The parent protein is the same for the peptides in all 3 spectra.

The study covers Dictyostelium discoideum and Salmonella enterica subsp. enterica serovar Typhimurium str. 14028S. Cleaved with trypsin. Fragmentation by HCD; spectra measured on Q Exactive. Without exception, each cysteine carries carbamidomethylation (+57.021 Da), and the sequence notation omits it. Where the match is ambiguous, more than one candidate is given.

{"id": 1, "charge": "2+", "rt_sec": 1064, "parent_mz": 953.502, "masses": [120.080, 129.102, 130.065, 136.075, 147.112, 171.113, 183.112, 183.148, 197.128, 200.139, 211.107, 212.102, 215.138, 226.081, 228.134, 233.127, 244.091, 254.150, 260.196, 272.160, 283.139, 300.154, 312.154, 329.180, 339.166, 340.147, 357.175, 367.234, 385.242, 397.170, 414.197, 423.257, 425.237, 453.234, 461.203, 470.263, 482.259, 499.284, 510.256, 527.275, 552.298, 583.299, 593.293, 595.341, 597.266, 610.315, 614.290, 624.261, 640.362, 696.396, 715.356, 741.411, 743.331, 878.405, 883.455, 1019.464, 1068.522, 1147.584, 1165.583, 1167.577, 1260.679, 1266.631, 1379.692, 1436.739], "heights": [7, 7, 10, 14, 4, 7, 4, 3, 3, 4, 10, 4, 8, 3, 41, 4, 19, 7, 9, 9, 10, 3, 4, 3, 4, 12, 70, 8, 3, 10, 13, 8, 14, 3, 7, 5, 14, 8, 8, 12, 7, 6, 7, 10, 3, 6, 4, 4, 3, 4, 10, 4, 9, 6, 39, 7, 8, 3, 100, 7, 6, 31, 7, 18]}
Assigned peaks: 147.112 y1 +K; 260.196 y2 +L; 423.257 y3 +Y; 552.298 y4 +E; 715.356 y5 +Y; 883.455 y7 +PA; 1068.522 y9 +NA; 1165.583 y10 +P; 583.299 y10^2+; 1266.631 y11 +T; 1436.739 y13 +GL; 228.134 b2 +LN; 357.175 b3 +E; 470.263 b4 +L; 527.275 b5 +G; 640.362 b6 +L; 741.411 b7 +T; 129.102 y1-18; 1147.584 y10-18; 211.107 b2-17; 339.166 b3-18; 340.147 b3-17; 453.234 b4-17; 510.256 b5-17; 200.139 a2; 329.180 a3; 499.284 a5; 171.113 int(LG); 197.128 int(LT-18); 212.102 int(PN); 215.138 int(LT); 226.081 int(NE-18); 244.091 int(NE); 254.150 int(GLT-18); 272.160 int(GLT); 283.139 int(PNA); 300.154 int(ELG); 385.242 int(LGLT); 414.197 int(NELG); 461.203 int(PAYE); 614.290 int(PNAPAY); 624.261 int(PAYEY); 136.075 immonium Y
Leading candidate: LNELGLTPNAPAYEYLK
Estimated confidence: very high

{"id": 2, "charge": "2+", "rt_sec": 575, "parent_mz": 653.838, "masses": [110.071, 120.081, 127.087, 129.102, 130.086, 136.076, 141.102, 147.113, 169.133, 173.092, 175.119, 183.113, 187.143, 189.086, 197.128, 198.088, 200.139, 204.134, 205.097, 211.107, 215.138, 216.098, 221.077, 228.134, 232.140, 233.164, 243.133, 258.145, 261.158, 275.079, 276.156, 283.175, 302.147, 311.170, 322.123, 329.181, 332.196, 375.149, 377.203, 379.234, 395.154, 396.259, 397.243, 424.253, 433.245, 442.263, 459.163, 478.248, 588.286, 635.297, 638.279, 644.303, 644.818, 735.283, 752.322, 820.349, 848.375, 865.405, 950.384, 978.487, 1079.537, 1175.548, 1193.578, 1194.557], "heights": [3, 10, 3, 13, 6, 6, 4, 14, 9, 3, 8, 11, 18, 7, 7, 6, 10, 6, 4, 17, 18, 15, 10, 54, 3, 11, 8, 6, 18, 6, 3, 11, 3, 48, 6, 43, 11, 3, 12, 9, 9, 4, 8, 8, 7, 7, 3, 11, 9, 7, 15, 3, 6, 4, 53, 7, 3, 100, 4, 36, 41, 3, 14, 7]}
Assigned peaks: 147.113 y1 +K; 276.156 y2 +E; 377.203 y3 +T; 478.248 y4 +T; 638.279 y5 +C; 752.322 y6 +N; 865.405 y7 +I; 978.487 y8 +I; 1079.537 y9 +T; 1193.578 y10 +N; 228.134 b2 +IN; 329.181 b3 +T; 442.263 b4 +I; 129.102 y1-18; 130.086 y1-17; 258.145 y2-18; 848.375 y7-17; 588.286 y10-18^2+; 211.107 b2-17; 311.170 b3-18; 424.253 b4-18; 200.139 a2; 187.143 int(TI-28); 197.128 int(TI-18); 198.088 int(NT-18); 215.138 int(TI); 216.098 int(NT); 275.079 int(NC)
Leading candidate: INTIINCTTEK
Estimated confidence: very high

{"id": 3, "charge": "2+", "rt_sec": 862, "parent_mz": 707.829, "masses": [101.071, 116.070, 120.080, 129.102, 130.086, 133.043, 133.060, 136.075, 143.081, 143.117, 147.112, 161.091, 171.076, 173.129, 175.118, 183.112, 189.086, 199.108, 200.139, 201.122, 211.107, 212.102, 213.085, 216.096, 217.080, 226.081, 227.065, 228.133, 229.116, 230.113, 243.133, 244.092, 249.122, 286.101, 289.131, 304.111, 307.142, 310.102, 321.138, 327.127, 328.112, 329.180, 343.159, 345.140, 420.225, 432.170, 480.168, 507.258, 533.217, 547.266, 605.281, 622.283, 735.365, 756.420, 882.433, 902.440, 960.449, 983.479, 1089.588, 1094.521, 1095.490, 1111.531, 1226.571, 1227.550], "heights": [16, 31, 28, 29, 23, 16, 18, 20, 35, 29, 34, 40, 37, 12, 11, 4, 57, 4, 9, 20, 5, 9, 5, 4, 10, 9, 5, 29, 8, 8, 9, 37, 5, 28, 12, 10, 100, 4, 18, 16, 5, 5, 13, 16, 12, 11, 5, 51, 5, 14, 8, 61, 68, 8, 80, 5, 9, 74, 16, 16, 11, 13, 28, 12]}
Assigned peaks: 147.112 y1 +K; 307.142 y2 +C; 420.225 y3 +I; 507.258 y4 +S; 622.283 y5 +D; 735.365 y6 +L; 882.433 y7 +F; 983.479 y8 +T; 1111.531 y9 +Q; 1226.571 y10 +D; 189.086 b2 +ST; 304.111 b3 +D; 432.170 b4 +Q; 533.217 b5 +T; 129.102 y1-18; 130.086 y1-17; 289.131 y2-18; 1094.521 y9-17; 547.266 y9-18^2+; 171.076 b2-18; 286.101 b3-18; 161.091 a2; 173.129 int(SI-28); 183.112 int(SI-18); 201.122 int(SI); 212.102 int(QT-18); 216.096 int(DQ-28); 217.080 int(TD); 229.116 int(LD); 230.113 int(QT); 244.092 int(DQ); 249.122 int(TF); 327.127 int(TDQ-18); 345.140 int(TDQ); 101.071 immonium Q; 120.080 immonium F; 133.043 immonium C(cam)
Leading candidate: STDQTFLDSICK
Estimated confidence: very high

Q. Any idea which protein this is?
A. Myosin IE heavy chain (myoE, Q03479, Dictyostelium discoideum).

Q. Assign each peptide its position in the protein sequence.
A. LNELGLTPNAPAYEYLK (214-230), INTIINCTTEK (368-378), STDQTFLDSICK (468-479).

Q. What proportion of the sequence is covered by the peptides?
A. The sequence coverage is 40 of 1005 residues, equal to 4%.